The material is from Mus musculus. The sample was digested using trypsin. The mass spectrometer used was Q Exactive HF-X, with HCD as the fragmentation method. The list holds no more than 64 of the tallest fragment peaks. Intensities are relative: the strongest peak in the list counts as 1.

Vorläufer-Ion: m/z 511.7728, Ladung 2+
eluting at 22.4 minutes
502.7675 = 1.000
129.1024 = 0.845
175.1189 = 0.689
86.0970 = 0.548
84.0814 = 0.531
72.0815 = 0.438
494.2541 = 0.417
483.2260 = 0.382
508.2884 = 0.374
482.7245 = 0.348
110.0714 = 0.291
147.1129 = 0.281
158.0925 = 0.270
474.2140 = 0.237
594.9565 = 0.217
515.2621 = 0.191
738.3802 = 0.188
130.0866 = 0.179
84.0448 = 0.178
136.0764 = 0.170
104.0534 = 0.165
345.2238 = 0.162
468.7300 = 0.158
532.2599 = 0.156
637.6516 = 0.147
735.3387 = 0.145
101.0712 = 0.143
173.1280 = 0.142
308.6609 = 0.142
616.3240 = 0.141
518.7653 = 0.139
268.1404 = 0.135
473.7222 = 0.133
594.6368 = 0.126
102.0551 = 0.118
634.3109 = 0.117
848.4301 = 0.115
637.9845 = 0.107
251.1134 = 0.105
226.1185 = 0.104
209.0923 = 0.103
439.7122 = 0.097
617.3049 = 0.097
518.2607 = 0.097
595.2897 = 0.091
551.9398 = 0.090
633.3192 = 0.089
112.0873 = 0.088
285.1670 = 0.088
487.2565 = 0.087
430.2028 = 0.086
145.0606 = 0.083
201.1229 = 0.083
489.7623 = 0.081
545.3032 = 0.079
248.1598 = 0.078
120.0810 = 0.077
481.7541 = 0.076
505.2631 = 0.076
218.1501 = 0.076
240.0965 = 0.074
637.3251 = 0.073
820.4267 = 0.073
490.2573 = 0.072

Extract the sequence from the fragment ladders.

Precursor (2+) at m/z 511.7728: neutral mass 1021.531 Da.

For the y series, read from the C-terminus and start from water plus a proton (19.018):
y1 175.1189: +156.1011 = R
y3 345.2238: +170.1049 = a gap that fits A + V, or G + L/I (order open)
y4 508.2884: +163.0646 = Y
y5 637.3251: +129.0367 = E
y6 738.3802: +101.0551 = T
Last y -> MH+ (whole peptide): 284.16 = a gap that fits Q + R (order open)

We read the b series from the N-terminus, starting from a proton (1.007):
b2 285.1670: +284.1597 = a gap that fits Q + R (order open)
b4 515.2621: +230.0951 = a gap that fits E + T, or M + V (order open)
b6 735.3387: +220.0766 = a gap that fits G + Y (order open)
b7 848.4301: +113.0914 = L/I
From the last b ion to the whole peptide (MH+ - H2O): 156.10 = R

From b 735.3387, y 345.2238 and the neutral mass: 57.02 = G

That gives [284.1597]TEYGLR; these steps do not settle the rest. Mass does not tell L from I, so L stands for either.

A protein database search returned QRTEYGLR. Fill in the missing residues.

Gap 284.1597 -> QR (284.160)
Peptide mass: 1021.530 Da (calculated).

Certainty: very strong
Annotation:
| m/z | ion |
|---|---|
| 502.7675 | prec-18^2 |
| 175.1189 | y(1) |
| 86.0970 | immonium L/I |
| 508.2884 | y(4) |
| 158.0925 | y(1)-17 |
| 515.2621 | b(4) |
| 738.3802 | y(6) |
| 84.0448 | immonium E-18 |
| 136.0764 | immonium Y |
| 345.2238 | y(3) |
| 735.3387 | b(6) |
| 101.0712 | a(1) |
| 268.1404 | b(2)-17 |
| 102.0551 | immonium E |
| 848.4301 | b(7) |
| 112.0873 | immonium R-17 |
| 285.1670 | b(2) |
| 637.3251 | y(5) |
| 820.4267 | a(7) |